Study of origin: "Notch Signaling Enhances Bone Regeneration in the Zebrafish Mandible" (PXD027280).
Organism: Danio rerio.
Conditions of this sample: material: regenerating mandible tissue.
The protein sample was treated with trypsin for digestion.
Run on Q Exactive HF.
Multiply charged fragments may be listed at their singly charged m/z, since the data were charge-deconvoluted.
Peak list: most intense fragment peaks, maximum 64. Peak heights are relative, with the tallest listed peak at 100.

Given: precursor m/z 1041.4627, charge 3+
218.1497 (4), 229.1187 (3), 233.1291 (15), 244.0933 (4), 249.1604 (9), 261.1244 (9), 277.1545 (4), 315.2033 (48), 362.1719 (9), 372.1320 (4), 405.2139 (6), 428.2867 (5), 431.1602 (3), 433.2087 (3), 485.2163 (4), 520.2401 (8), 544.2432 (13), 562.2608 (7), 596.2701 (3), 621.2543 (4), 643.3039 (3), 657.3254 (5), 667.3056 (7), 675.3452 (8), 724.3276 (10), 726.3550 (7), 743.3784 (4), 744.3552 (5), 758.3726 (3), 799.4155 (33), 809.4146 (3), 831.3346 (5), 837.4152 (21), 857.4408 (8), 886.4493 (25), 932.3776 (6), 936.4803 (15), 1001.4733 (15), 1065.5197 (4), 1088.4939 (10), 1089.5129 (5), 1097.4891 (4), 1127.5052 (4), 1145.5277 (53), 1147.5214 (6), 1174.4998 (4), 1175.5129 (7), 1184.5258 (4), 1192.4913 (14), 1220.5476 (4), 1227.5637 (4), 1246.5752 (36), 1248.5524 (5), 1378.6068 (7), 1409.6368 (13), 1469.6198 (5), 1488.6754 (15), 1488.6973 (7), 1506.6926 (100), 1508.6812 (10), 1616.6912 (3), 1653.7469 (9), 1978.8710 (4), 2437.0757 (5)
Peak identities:
ion	m/z
y(2)	218.1497
y(3)	315.2033
y(4)	428.2867
y(7)	799.4155
y(8)	886.4493
y(9)	1001.4733
y(10)	1088.4939
y(11)	1145.5277
y(12)	1246.5752
y(13)	1409.6368
y(14)	1506.6926
y(15)	1653.7469
b(2)	277.1545
b(3)	405.2139
b(4)	520.2401
b(5)	667.3056
b(6)	724.3276
b(7)	837.4152
b(8)	936.4803
b(9)	1065.5197
b(12)	1469.6198
b(13)	1616.6912
y(11)-18	1127.5052
y(14)-18	1488.6754
a(2)	249.1604
a(7)	809.4146
int(VE)	229.1187
int(PY-28)	233.1291
int(QD)	244.0933
int(PY)	261.1244
int(PYT)	362.1719
int(PC[Carbamidomethyl]N)	372.1320
int(DFGI)	433.2087
int(PC[Carbamidomethyl]NL)	485.2163
int(PYTGSD)	621.2543
Candidate peptides:
#1 YIQDFGIVEEDC[Carbamidomethyl]FPYTGSDSPC[Carbamidomethyl]NLPAK | 0.99
Modified residues: carbamidomethylation on C12 and carbamidomethylation on C22
Intensity explained: 75%
Cleavages seen: 20 of 26
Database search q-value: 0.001
From protein: Dipeptidyl peptidase 1 (ctsc, Q6P2V1)
Organism: Danio rerio
Neutral mass: 3121.366 Da
Order not fixed by the main ion series: Y1-I2, E10-C12, P21-N23, A26-K27